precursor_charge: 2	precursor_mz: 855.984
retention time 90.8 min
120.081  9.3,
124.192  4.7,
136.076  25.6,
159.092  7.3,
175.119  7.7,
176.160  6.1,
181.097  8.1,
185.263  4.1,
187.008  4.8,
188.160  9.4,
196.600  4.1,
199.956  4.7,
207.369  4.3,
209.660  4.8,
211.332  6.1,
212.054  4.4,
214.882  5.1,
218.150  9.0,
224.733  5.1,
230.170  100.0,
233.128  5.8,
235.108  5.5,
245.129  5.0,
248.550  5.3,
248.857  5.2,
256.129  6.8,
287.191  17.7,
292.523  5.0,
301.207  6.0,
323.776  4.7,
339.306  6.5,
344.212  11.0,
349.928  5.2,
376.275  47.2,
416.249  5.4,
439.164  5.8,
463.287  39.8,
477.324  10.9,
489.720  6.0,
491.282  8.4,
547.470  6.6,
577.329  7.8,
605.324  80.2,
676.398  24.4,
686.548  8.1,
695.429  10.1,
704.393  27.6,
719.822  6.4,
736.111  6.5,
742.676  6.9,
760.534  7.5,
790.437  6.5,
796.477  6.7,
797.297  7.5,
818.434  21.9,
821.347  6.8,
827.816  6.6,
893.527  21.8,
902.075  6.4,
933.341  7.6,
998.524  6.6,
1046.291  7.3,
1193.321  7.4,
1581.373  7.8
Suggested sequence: [+229.1629]-GGFNVNPTAFTK[+229.1629]
Estimated confidence: near certain
Formula: C73[13C]8H125N17[15N]2O21
Share of listed intensity explained: 60%
Bond coverage: 10 of 11
Order taken from the database: A9-F10
Annotation:
120.08,F immonium
230.17,intact tag
287.19,b1+
344.21,b2+
376.28,y1+
463.29,a3+
477.32,y2+
491.28,b3+
577.33,a4+
605.32,b4+
676.40,a5+
695.43,y4+
704.39,b5+
790.44,a6+
796.48,y5+
818.43,b6+
893.53,y6+
998.52,b8-H2O+

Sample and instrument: Proteins were subjected to digestion with trypsin. The fragmentation method was HCD, and the measurements were made on Q Exactive.